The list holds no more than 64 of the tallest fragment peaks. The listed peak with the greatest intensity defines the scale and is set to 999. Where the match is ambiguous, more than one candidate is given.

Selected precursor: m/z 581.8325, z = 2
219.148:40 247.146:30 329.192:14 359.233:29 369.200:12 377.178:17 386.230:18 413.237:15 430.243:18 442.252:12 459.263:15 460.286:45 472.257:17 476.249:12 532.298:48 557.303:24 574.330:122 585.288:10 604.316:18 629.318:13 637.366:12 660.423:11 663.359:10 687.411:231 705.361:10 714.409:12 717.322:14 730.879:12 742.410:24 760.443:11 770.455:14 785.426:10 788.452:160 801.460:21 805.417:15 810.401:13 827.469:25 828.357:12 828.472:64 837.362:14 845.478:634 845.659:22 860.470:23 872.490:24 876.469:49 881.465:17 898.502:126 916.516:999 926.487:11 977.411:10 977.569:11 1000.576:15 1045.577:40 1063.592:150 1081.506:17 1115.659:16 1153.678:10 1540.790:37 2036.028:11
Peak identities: 359.23 is y3+ +ALR; 460.29 is y4+ +T; 574.33 is y5+ +N; 687.41 is y6+ +L; 788.45 is y7+ +T; 845.48 is y8+ +G; 916.52 is y9+ +A; 1063.59 is y10+ +F; 532.30 is y10++; 247.15 is b2+ +VF; 476.25 is b5+ +AGT; 557.30 is y5-NH3+; 770.46 is y7-H2O+; 827.47 is y8-H2O+; 898.50 is y9-H2O+; 1045.58 is y10-H2O+; 219.15 is a2+; 377.18 is FAGT internal
Candidate peptides:
  VFAGTLNTALR, almost certain, 99%
Elemental formula: C52H87N15O15; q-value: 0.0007; Protein match: Protein-glutamine gamma-glutamyltransferase E (TGM3, Q08188); Taxon: Homo sapiens; Neutral mass: 1161.650 Da; Residues the ladder does not order: A9-R11

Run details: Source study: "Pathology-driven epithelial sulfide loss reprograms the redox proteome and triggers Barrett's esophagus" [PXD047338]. Material from Homo sapiens was analysed. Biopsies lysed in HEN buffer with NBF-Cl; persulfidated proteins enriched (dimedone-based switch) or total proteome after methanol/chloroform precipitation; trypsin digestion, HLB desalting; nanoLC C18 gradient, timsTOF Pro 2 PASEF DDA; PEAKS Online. Recorded for this sample: material: esophageal biopsy. The protease here was trypsin. MS instrument: timsTOF Pro 2.